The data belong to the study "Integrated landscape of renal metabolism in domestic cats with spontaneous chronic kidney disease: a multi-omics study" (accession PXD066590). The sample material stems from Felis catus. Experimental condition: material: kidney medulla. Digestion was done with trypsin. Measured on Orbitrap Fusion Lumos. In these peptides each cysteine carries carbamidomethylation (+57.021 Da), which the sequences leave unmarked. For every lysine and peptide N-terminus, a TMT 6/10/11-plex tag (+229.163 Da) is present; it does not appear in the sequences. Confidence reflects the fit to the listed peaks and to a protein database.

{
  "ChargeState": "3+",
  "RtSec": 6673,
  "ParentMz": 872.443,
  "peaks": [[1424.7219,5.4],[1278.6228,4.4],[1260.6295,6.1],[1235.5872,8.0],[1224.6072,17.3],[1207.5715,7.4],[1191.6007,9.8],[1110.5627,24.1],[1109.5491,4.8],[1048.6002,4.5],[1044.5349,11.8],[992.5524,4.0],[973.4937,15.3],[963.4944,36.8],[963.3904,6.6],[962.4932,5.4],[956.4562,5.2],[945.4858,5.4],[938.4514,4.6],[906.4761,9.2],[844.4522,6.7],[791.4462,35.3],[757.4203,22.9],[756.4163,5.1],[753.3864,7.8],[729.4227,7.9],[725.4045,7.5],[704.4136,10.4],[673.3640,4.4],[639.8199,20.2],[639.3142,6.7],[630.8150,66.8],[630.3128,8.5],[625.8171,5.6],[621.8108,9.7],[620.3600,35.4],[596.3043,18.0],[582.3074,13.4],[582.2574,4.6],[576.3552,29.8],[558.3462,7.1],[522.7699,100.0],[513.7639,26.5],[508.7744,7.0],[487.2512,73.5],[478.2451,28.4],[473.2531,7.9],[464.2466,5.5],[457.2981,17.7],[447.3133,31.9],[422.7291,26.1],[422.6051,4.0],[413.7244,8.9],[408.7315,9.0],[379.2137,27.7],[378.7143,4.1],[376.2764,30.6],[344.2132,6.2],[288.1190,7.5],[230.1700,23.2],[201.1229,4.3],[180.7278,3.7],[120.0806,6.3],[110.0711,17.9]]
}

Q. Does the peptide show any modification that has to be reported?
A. The answer is no.

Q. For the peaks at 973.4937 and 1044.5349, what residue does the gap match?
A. Here the gap is 71.0412, a match for alanine (A) with its residue mass of 71.0371.

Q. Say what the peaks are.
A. y1+ +K 376.2764, y2+ +A 447.3133, y3+ +E 576.3552, y4+ +Q 704.4136, y5+ +S 791.4462, y6+ +D 906.4761, y7+ +G 963.4944, y8+ +F 1110.5627, y9+ +N 1224.6072, y11+ +SI 1424.7219, b1+ +N 344.2132, b2+ +L 457.2981, b3+ +Y 620.3600, b4+ +H 757.4203, b4++ 379.2137, b5+ +S 844.4522, b5++ 422.7291, b6+ +E 973.4937, b6++ 487.2512, b7+ +A 1044.5349, b7++ 522.7699, b8+ +F 1191.6007, b8++ 596.3043, b9+ +S 1278.6228, b9++ 639.8199, b11++ +IN 753.3864, b15++ 956.4562, y3-H2O+ 558.3462, y7-H2O+ 945.4858, y9-NH3+ 1207.5715, b5-H2O++ 413.7244, b6-H2O++ 478.2451, b7-H2O++ 513.7639, b9-H2O+ 1260.6295, b9-H2O++ 630.8150, a4+ 729.4227, int(SI) 201.1229, int(SEA) 288.1190, H immonium 110.0711, F immonium 120.0806, cleaved tag 230.1700

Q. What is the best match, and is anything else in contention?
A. NLYHSEAFSINFGDSQEAK - almost certain, 99%